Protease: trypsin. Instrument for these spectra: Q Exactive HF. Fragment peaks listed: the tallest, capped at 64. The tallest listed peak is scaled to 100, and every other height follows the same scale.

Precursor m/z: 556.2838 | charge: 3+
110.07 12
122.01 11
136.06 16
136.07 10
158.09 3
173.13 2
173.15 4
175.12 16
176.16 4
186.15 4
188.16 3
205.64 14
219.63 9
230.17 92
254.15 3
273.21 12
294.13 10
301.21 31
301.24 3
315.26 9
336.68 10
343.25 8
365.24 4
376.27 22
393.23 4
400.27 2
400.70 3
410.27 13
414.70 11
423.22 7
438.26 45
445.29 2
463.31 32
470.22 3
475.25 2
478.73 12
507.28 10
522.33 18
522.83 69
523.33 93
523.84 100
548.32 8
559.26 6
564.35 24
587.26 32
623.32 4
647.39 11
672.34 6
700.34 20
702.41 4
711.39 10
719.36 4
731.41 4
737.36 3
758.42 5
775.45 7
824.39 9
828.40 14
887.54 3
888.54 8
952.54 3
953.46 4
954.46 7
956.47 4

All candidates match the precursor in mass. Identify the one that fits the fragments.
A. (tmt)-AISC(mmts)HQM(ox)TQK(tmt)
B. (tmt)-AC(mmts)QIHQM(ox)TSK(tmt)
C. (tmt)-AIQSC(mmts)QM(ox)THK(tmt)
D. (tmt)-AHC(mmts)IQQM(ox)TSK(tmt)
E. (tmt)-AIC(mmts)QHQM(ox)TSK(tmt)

Choose D, (tmt)-AHC(mmts)IQQM(ox)TSK(tmt). Match counts for b and y ions: 2 for A, 9 for B, 2 for C, 14 for D and 9 for E.

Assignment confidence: firm
Peak labels:
110.07 imm. H
219.63 b2^2
230.17 tag ion
273.21 a1
294.13 b3^2
301.21 b1
376.27 y1
410.27 a2
414.70 b5^2
438.26 b2
445.29 y2-18
463.31 y2
470.22 b6-17^2
475.25 y6-18^2
478.73 b6^2
559.26 a3
564.35 y3
587.26 b3
647.39 y4-64
672.34 a4
700.34 b4
711.39 y4
775.45 y5-64
828.40 b5
956.47 b6